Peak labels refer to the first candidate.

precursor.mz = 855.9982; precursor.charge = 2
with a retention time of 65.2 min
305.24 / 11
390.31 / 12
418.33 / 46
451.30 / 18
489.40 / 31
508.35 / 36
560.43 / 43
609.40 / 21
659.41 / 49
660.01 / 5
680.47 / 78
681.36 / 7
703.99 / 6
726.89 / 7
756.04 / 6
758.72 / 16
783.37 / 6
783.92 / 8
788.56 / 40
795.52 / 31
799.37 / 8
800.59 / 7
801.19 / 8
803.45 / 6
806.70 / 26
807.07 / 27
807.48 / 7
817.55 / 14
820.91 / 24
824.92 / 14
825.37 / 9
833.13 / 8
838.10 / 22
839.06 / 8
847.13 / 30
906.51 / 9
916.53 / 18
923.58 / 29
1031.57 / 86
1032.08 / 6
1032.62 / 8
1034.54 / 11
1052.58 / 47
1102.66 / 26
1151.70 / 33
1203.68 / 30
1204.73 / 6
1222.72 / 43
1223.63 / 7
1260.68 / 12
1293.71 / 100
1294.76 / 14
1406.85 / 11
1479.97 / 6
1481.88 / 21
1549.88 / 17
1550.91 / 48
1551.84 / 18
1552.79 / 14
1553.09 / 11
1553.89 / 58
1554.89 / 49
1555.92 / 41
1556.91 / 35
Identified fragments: 390.31 (a1), 418.33 (b1), 451.30 (y1), 489.40 (b2), 508.35 (y2), 560.43 (b3), 609.40 (y3), 659.41 (b4), 680.47 (y4), 681.36 (y4 isotope), 788.56 (b5), 795.52 (y5), 847.13 (prec-H2O 2+), 906.51 (y6-NH3), 916.53 (b6), 923.58 (y6), 1031.57 (b7), 1034.54 (y7-H2O), 1052.58 (y7), 1102.66 (b8), 1151.70 (y8), 1203.68 (b9), 1222.72 (y9), 1223.63 (y9 isotope), 1260.68 (b10), 1293.71 (y10), 1294.76 (y10 isotope)
Candidates, best first:
  (tmtpro)-IAAVEQDATGK(tmtpro), 0.99
Elemental formula: C62[13C]14H129N15[15N]4O24
Calculated mass: 1709.9809 Da
Error: +0.6 ppm
Bonds covered: 10 of 10
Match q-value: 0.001
Protein match: Ketol-acid reductoisomerase (NADP(+)) (ilvC, A0A291QG73)
Location: 150-160
Protein's organism: Streptomyces formicae
Neutral mass: 1709.982 Da
Cleavage: one end was not made by the enzyme

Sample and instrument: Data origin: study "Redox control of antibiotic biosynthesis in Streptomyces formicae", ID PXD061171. Organism: Streptomyces formicae. Recorded for this sample: material: whole-cell biomass; medium: SFM agar; time: 5 days growth. The peptides come from proteins digested with trypsin. MS2 spectra: CID, acquired on Orbitrap Eclipse. Fragment tolerance: 0.5 m/z.